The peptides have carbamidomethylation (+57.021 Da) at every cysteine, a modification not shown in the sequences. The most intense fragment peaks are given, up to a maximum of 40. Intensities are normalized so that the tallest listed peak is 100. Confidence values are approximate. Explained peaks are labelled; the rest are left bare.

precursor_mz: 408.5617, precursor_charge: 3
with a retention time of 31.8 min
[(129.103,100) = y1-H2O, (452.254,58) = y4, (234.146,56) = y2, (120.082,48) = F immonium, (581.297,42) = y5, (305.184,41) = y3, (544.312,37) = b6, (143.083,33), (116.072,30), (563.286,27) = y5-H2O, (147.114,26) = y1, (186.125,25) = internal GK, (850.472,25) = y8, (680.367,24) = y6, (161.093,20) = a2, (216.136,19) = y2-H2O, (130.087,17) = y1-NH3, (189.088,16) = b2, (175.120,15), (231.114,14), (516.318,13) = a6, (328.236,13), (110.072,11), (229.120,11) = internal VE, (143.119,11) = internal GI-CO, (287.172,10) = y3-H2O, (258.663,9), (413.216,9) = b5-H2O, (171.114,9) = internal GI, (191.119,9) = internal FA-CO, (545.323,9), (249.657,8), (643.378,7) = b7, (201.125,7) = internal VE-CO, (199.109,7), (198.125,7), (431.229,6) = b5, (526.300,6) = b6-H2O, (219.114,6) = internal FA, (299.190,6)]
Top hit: STGKGIVEFASK (prob. 0.99)
Chemical formula: C54H90N14O18 | Theoretical neutral mass: 1222.6558 Da | Error: +6.1 ppm | Explained intensity: 81% | Bonds covered: 9 of 11 | Source protein: Splicing factor, proline- and glutamine-rich (SFPQ, P23246) | Taxon: Homo sapiens | Residues whose order the peaks leave open: S1-T2, G3-K4

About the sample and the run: This sample is of Homo sapiens origin. The protein sample was treated with trypsin for digestion. Peptide fragmentation: HCD.